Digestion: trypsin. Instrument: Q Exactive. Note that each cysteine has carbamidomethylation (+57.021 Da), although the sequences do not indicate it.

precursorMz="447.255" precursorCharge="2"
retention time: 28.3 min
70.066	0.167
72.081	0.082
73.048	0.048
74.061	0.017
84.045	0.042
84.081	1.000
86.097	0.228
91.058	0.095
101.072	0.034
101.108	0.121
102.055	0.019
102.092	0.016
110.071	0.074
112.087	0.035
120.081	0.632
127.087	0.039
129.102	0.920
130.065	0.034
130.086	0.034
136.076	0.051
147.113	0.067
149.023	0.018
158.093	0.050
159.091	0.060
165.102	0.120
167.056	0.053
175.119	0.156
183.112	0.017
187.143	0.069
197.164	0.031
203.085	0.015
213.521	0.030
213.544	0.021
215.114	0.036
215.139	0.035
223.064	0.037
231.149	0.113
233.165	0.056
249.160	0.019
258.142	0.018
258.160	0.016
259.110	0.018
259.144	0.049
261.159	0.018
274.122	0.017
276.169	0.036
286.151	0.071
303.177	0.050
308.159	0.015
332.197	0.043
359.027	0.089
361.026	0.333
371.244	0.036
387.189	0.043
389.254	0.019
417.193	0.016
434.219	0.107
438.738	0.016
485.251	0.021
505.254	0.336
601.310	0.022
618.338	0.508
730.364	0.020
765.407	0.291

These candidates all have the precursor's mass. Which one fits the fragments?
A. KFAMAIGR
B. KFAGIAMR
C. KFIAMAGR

Choose C, KFIAMAGR. The b and y ion matches total 4 for A, 4 for B and 8 for C.

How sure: very high, 99%
Fragment assignments:
84.081: imm(K-NH3)
86.097: imm(L/I)
101.108: a1
112.087: imm(R-NH3)
120.081: imm(F)
158.093: y1-NH3
175.119: y1
203.085: internal AM
215.114: y2-NH3
233.165: internal FI-CO
258.160: b2-H2O
259.144: b2-NH3
261.159: internal FI
274.122: internal AMA
276.169: b2
286.151: y3-NH3
303.177: y3
332.197: internal FIA
371.244: b3-H2O
389.254: b3
417.193: y4-NH3
434.219: y4
438.738: p-NH3++
505.254: y5
601.310: y6-NH3
618.338: y6
765.407: y7